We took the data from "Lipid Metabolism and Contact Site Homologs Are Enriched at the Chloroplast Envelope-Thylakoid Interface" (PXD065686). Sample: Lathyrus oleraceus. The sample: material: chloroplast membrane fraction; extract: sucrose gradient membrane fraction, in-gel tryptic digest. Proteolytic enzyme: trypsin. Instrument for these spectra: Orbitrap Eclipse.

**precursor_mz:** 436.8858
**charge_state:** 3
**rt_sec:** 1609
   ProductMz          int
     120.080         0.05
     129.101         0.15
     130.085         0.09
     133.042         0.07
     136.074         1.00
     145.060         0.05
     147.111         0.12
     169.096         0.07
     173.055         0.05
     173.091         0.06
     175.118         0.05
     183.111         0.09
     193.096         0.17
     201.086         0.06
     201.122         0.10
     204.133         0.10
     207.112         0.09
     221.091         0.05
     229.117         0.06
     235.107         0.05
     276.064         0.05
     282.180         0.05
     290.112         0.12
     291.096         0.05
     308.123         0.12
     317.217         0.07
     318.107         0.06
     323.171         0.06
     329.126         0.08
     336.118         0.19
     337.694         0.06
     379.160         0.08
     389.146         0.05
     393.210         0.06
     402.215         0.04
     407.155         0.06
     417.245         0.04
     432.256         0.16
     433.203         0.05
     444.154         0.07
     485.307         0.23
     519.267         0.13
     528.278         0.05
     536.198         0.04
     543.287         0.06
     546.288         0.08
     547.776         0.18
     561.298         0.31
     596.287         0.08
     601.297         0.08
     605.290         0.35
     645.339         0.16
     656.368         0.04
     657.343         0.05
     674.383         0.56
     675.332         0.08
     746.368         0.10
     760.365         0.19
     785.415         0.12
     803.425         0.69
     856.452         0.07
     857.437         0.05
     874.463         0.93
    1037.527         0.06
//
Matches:
1) VN(+0.98)GYAEIEREK (99%)
Error: -0.1 ppm
Matched intensity: 71%
Organism: Pisum sativum
Stretches of unproven order: R9-E10
Peak annotations: 129.10 (y1-H2O), 130.09 (y1-NH3), 136.07 (Imm-Y), 145.06 (int N(+0.98)G-CO), 147.11 (y1), 173.06 (int N(+0.98)G), 173.09 (int AE-CO), 193.10 (int GY-CO), 201.09 (int AE), 207.11 (int YA-CO), 221.09 (int GY), 235.11 (int YA), 336.12 (int N(+0.98)GY), 337.69 (y5 2+), 393.21 (y6-H2O 2+), 402.22 (y6 2+), 407.16 (int N(+0.98)GYA), 432.26 (y3), 519.27 (y8 2+), 528.28 (int EIER), 543.29 (y4-H2O), 547.78 (y9 2+), 561.30 (y4), 596.29 (y10-H2O 2+), 605.29 (y10 2+), 656.37 (y5-H2O), 674.38 (y5), 785.42 (y6-H2O), 803.43 (y6), 856.45 (y7-H2O), 857.44 (y7-NH3), 874.46 (y7), 1037.53 (y8)